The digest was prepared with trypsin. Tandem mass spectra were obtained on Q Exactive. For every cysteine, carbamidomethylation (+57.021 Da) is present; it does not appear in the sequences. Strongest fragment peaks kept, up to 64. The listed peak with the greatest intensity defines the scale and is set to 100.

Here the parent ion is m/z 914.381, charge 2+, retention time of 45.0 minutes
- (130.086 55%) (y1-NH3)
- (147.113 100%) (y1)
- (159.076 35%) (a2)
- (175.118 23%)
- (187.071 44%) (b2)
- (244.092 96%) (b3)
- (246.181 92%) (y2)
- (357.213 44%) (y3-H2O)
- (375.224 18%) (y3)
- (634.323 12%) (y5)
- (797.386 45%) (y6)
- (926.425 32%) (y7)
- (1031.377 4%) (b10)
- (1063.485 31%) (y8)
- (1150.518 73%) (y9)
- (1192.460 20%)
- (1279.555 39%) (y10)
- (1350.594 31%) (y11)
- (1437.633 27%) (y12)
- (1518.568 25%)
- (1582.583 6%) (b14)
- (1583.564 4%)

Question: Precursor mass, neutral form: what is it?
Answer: In daltons, 1826.747, from (m/z − 1.00728) × 2.

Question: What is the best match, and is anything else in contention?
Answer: DAGM[Oxidation]SAQ[Deamidated]SHEYCVEVK (high, 99%)

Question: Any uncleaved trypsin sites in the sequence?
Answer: No missed cleavages.

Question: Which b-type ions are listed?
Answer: b2, b3, b10 and b14.

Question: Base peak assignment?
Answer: The ion observed at m/z 147.113 is y1. It represents the last residue (K), charge 1+.

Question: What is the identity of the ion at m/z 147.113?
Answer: That's y1 at m/z 147.113, in other words the last residue (K), charge 1+.